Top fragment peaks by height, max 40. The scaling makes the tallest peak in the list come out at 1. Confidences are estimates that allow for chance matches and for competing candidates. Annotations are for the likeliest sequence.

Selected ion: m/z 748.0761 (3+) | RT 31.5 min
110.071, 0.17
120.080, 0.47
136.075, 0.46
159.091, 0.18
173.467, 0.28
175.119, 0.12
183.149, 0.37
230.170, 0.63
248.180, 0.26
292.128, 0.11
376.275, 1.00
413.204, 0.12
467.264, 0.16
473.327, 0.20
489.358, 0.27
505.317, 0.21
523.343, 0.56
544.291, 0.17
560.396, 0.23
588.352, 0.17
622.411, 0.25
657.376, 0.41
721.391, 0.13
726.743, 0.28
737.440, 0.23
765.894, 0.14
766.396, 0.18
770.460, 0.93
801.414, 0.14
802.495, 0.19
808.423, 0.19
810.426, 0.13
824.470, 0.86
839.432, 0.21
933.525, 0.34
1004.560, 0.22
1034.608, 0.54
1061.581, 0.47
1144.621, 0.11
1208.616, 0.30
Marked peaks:
376.28 → y1
523.34 → y2
622.41 → y3
737.44 → y4
824.47 → y5
1034.61 → y7
544.29 → b3
657.38 → b4
770.46 → b5
933.53 → b6
1004.56 → b7
1061.58 → b8
1208.62 → b9
1144.62 → b9-64
726.74 → precursor-64^3
292.13 → int(YAG)
413.20 → int(PISD)
120.08 → F immonium
136.08 → Y immonium
230.17 → tag ion
Best match: (+229.16)-GQELLYAGM(+15.99)PISDVFK(+229.16), probability 0.99
Modified residues: a TMT 6/10/11-plex tag on the N-terminus, oxidation on M9 and a TMT 6/10/11-plex tag on K16 | Calculated mass: 2241.2121 Da | Error: -2.5 ppm | Intensity explained: 68% | Backbone bonds with an ion: 12 of 15 | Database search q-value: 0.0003 | Neutral mass: 2241.206 Da | Order not shown by the fragments: G1-E3, P10-I11

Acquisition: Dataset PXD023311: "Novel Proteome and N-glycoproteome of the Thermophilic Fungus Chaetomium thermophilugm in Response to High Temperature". The biological source of the sample is Thermochaetoides thermophila. The sample: strain: CGMCC 3.17990; material: mycelium; medium: CCM medium; time: 3 days growth; temperature: 30, 50 and 55 °C mixed in one TMT set; fraction: 8. Enzymatic digestion was performed using trypsin. Acquisition: HCD on Q Exactive Plus.